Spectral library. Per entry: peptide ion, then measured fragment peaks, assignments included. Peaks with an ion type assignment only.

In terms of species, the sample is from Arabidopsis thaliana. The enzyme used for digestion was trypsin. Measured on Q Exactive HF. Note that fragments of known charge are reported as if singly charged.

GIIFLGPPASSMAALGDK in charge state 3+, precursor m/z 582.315
120.081 <18%> [F immonium] 127.087 <21%> [internal-GP-CO] 129.102 <9%> [y1-H2O] 130.086 <5%> [y1-NH3]
143.118 <38%> [a2] 147.113 <9%> [y1] 155.081 <20%> [internal-GP] 171.113 <21%> [b2]
233.165 <28%> [internal-IF-CO] 252.134 <5%> [internal-GPP] 261.159 <21%> [internal-IF] 262.139 <4%> [y2]
266.151 <5%> [internal-PPA] 284.196 <33%> [b3] 318.181 <9%> [internal-FLG] 319.160 <18%> [y3]
323.171 <6%> [internal-GPPA] 353.182 <5%> [y7^2+] 403.270 <9%> [a4] 431.265 <16%> [b4]
432.245 <17%> [y4] 503.283 <19%> [y5] 516.353 <4%> [a5] 544.349 <4%> [b5]
574.319 <38%> [y6] 705.360 <16%> [y7] 792.390 <18%> [y8] 879.424 <33%> [y9]
950.459 <12%> [y10] 1029.511 <6%> [y11-H2O] 1047.513 <81%> [y11] 1126.553 <13%> [y12-H2O]
1144.565 <100%> [y12] 1201.586 <13%> [y13]
Certainty: near certain

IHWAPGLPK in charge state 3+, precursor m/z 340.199
74.061 <11%> [y1^2+] 84.081 <33%> [K-NH3 immonium] 86.097 <100%> [L/I immonium] 101.107 <5%> [K immonium]
110.071 <11%> [H immonium] 129.102 <29%> [y1-H2O] 130.086 <12%> [y1-NH3] 147.113 <32%> [y1]
159.092 <7%> [W immonium] 226.155 <20%> [y2-H2O] 244.165 <98%> [y2] 251.150 <50%> [b2]
268.165 <10%> [internal-PGL] 357.249 <6%> [y3] 395.182 <6%> [internal-HWA] 414.270 <32%> [y4]
437.229 <44%> [b3] 508.267 <31%> [b4] 511.324 <72%> [y5] 662.341 <10%> [b6]
Certainty: near certain

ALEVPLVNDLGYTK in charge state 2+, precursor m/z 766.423
129.102 <2%> [y1-H2O] 136.076 <2%> [Y immonium] 147.113 <1%> [y1] 157.133 <21%> [a2]
183.149 <4%> [internal-PL-CO] 185.128 <39%> [b2] 201.123 <4%> [internal-EV-CO] 211.144 <4%> [internal-PL]
229.118 <3%> [internal-EV] 243.133 <2%> [internal-LE] 248.160 <2%> [y2] 286.176 <2%> [a3]
310.212 <2%> [internal-VPL] 314.171 <52%> [b3] 342.202 <4%> [internal-LEV] 385.245 <4%> [a4]
411.221 <1%> [y3] 413.239 <6%> [b4] 424.254 <1%> [internal-PLVN] 468.246 <4%> [y4]
539.283 <3%> [internal-PLVND] 581.328 <6%> [y5] 652.365 <1%> [internal-PLVNDL] 696.358 <2%> [y6]
810.400 <8%> [y7] 909.468 <9%> [y8] 1022.549 <4%> [y9] 1101.581 <4%> [y10-H2O]
1119.604 <100%> [y10] 1218.672 <7%> [y11] 1347.711 <3%> [y12]
Certainty: near certain